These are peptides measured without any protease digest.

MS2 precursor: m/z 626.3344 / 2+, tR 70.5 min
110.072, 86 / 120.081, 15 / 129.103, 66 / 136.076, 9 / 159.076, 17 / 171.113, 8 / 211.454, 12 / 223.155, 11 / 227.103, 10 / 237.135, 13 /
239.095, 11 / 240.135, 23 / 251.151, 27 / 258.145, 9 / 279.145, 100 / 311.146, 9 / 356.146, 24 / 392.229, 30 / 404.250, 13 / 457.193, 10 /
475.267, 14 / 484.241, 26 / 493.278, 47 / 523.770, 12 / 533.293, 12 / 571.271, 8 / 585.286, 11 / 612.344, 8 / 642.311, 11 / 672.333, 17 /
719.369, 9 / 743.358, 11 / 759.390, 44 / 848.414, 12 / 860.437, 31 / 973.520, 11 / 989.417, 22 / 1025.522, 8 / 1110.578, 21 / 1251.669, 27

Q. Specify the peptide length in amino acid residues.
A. 11 residues in total.

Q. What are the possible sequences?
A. {"[Acetyl]-VHLTPEEKSAV": "very high"}

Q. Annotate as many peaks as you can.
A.
279.145  b2
110.072  immonium H
493.278  b4
759.390  y7
860.437  y8
392.229  b3
251.151  a2
484.241  PEEK internal
356.146  PEE internal
1110.578  y10
159.076  SA internal
475.267  b4-H2O
404.250  y4
533.293  y5
848.414  b7
973.520  y9
642.311  PEEKSA internal
227.103  PE internal
457.193  TPEE internal
719.369  b6
258.145  y3-H2O
171.113  y2-H2O
571.271  PEEKS internal

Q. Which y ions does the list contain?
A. y4, y5, y7, y8, y9 and y10.